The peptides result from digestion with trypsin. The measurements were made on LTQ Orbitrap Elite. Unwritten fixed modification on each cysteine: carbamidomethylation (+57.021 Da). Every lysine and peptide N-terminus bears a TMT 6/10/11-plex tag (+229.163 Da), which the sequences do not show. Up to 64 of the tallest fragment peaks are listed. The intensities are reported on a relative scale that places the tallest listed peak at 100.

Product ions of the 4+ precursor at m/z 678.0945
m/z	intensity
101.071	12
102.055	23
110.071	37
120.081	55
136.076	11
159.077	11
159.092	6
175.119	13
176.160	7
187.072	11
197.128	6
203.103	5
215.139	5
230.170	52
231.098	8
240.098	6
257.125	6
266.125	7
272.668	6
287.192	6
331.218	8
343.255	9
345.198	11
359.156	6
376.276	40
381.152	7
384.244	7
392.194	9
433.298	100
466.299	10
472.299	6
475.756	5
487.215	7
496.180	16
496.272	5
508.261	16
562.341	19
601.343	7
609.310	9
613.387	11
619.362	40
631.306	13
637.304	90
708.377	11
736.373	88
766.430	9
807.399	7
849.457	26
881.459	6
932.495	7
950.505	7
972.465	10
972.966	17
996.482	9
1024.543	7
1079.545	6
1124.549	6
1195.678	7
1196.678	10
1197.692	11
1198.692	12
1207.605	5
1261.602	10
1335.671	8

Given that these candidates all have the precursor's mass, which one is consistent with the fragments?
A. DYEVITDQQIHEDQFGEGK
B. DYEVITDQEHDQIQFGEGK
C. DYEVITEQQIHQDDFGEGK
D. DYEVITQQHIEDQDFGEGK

Choose C, DYEVITEQQIHQDDFGEGK.

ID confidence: secure
Fragment matches: 101.071 (immonium Q) | 102.055 (immonium E) | 110.071 (immonium H) | 120.081 (immonium F) | 136.076 (immonium Y) | 159.077 (internal-GE-CO) | 187.072 (internal-GE) | 197.128 (internal-IT-H2O) | 203.103 (internal-TE-CO) | 215.139 (internal-IT) | 230.170 (intact tag) | 231.098 (internal-TE) | 257.125 (internal-QQ) | 266.125 (internal-HQ) | 272.668 (y(3)-H2O 2+) | 345.198 (b(1)) | 359.156 (internal-TEQ) | 376.276 (y(1)) | 381.152 (internal-HQD) | 433.298 (y(2)) | 487.215 (internal-TEQQ) | 496.180 (internal-HQDD) | 508.261 (b(2)) | 562.341 (y(3)) | 609.310 (a(3)) | 619.362 (y(4)) | 631.306 (y(9) 2+) | 637.304 (b(3)) | 708.377 (a(4)) | 736.373 (b(4)) | 766.430 (y(5)) | 807.399 (y(12)-NH3 2+) | 849.457 (b(5)) | 881.459 (y(6)) | 932.495 (b(6)-H2O) | 950.505 (b(6)) | 972.465 (b(14) 2+) | 972.966 (b(14) 2+ 13C) | 996.482 (y(7)) | 1079.545 (b(7)) | 1124.549 (y(8)) | 1207.605 (b(8)) | 1261.602 (y(9)) | 1335.671 (b(9))